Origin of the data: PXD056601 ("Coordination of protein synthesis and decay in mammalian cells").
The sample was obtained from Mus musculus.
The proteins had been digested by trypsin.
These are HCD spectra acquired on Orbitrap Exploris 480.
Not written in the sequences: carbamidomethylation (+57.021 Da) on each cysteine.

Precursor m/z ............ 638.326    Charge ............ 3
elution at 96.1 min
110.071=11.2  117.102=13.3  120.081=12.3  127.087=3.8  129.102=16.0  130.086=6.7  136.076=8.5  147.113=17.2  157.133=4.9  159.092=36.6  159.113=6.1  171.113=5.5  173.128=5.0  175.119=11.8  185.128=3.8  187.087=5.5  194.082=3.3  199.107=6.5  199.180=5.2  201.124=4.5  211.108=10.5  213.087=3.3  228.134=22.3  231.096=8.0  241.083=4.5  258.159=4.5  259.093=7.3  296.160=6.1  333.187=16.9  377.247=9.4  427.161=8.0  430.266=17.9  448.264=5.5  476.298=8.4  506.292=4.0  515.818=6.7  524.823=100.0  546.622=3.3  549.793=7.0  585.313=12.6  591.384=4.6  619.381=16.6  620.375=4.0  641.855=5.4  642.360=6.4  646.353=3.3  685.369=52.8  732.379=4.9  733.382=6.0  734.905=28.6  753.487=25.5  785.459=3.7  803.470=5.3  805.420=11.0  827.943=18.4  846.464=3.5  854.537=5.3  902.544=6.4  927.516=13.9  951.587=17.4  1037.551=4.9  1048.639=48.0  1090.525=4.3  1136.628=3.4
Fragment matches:
| m/z | ion |
|---|---|
| 110.071 | imm H |
| 120.081 | imm F |
| 159.092 | imm W |
| 175.119 | y(1) |
| 231.096 | a(2) |
| 241.083 | b(2)-H2O |
| 259.093 | b(2) |
| 333.187 | y(3) |
| 427.161 | b(3)-H2O |
| 549.793 | y(9)²⁺ |
| 585.313 | y(10)²⁺ |
| 641.855 | y(11)²⁺ |
| 642.360 | y(11)²⁺ iso1 |
| 685.369 | y(12)²⁺ |
| 733.382 | b(12)²⁺ |
| 734.905 | y(13)²⁺ |
| 805.420 | y(7) |
| 827.943 | y(14)²⁺ |
Possible identities:
- EEWVSLAHRPFLDASR (confidence 99%)
Modifications: none | Calculated monoisotopic mass: 1911.9591 Da | Bond coverage: 10 of 15 | Protein's organism: Mus musculus | Observed mass: 1911.956 Da
Further peaks fit a co-eluting peptide: VQPPTPLLPSVK [z=2] - y(1) 147.113, b(2) 228.134, y(4) 430.266, y(7) 753.487, y(8) 854.537, y(9) 951.587, y(10) 1048.639